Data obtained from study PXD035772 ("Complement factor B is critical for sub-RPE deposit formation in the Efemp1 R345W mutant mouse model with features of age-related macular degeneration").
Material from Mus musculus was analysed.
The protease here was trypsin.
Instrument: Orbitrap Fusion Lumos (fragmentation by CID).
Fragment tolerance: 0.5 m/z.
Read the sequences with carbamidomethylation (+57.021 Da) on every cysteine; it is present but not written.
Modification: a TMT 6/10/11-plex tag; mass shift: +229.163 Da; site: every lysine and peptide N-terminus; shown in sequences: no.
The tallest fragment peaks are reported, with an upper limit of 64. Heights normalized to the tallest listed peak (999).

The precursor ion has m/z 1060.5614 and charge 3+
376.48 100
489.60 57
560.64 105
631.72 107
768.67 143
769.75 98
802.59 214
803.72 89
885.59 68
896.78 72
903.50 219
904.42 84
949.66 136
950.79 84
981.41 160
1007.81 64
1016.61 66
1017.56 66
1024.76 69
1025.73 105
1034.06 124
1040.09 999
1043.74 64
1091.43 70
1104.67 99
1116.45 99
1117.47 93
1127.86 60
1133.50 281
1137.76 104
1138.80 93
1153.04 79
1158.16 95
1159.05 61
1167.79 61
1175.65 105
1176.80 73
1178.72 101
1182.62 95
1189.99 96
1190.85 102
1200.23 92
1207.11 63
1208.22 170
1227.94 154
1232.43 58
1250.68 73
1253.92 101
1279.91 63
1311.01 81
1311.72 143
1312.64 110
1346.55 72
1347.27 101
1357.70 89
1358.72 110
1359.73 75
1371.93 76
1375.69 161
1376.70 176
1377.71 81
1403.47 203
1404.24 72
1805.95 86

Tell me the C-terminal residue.
Lysine [K].

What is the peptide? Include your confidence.
AVASEDM[Oxidation]PESLPEAEQLLQQHAAIK (prob. 99%)

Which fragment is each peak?
376.48: y1+ | 489.60: y2+ | 560.64: y3+ | 631.72: y4+ | 768.67: y5+ | 802.59: b6+ | 803.72: b6+ iso1 | 896.78: y6+ | 903.50: y14++ | 949.66: b7+ | 950.79: b7+ iso1 | 1007.81: y7-NH3+ | 1024.76: y7+ | 1116.45: y18++ | 1137.76: y8+ | 1138.80: y8+ iso1 | 1175.65: b9+ | 1176.80: b9+ iso1 | 1189.99: y19++ | 1311.01: b22++ | 1311.72: y21++ | 1357.70: b11-H2O+ | 1375.69: b11+

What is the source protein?
Spectrin beta chain, erythrocytic (Sptb, P15508), residues 1075 to 1099.